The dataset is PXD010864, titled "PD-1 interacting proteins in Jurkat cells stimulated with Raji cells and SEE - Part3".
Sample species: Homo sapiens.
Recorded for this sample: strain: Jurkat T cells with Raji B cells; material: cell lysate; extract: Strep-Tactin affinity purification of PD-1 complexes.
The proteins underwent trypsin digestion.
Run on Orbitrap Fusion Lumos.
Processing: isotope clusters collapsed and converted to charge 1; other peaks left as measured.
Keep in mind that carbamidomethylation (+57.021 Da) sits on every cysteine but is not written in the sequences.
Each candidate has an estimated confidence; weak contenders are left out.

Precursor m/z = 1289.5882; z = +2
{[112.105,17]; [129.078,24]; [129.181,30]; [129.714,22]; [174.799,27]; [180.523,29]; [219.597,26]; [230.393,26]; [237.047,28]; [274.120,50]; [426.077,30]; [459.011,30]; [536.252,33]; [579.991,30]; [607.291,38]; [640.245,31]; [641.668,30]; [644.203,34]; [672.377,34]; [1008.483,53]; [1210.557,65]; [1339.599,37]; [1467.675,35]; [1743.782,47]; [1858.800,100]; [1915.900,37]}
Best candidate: LCYVALDFEQEMATAASS(fo)SSLEK
Chance of being right: 10%
Alternative assignments: LCYVALDFEQEMATAASSS(fo)SLEK [10%]; LCYVALDFEQEMATAAS(fo)SSSLEK [10%]; LCYVALDFEQEMATAASSSS(fo)LEK [10%]
The peaks do not settle the modification site.
Matched peaks, taking the likeliest candidate:
1008.483	y_10
1210.557	y_12 +MA
1339.599	y_13 +E
1467.675	y_14 +Q
1743.782	y_16 +FE
1858.800	y_17 +D
274.120	b_2 +LC
536.252	b_4 +YV
607.291	b_5 +A